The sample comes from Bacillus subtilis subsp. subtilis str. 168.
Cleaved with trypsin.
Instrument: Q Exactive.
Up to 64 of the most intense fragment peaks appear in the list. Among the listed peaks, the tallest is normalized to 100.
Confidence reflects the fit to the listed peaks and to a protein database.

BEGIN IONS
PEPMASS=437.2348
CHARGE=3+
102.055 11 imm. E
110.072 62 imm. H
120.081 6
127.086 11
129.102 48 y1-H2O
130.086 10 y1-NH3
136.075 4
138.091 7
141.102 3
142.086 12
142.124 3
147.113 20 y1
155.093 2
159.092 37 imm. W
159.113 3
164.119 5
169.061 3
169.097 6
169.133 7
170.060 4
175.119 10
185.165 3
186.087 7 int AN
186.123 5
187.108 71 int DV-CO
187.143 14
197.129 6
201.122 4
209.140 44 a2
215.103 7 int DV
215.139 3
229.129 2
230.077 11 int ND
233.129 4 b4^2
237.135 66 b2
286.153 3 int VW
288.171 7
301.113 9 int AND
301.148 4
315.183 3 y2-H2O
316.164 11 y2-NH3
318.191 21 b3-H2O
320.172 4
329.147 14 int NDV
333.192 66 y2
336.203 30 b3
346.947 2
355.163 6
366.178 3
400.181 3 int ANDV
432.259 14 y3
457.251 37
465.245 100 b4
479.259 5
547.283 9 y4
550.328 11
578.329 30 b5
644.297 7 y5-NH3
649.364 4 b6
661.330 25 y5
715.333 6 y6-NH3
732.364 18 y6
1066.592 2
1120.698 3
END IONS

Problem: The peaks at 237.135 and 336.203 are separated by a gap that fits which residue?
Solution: That is a gap of 99.068, so it matches valine (V) (residue mass 99.068).

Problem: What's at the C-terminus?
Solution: It is lysine (K).

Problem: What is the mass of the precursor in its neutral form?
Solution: Take the m/z, subtract 1.00728, multiply what remains by 3, and you get 1308.683 Da.

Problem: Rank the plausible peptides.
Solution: HVVEIANDVWK, probability 99%

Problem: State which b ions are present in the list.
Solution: b2, b3, b4, b5 and b6.

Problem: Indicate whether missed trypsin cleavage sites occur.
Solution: No missed cleavages.

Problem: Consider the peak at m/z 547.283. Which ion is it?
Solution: At m/z 547.283: y4, corresponding to the last 4 residues (DVWK), charge 1+.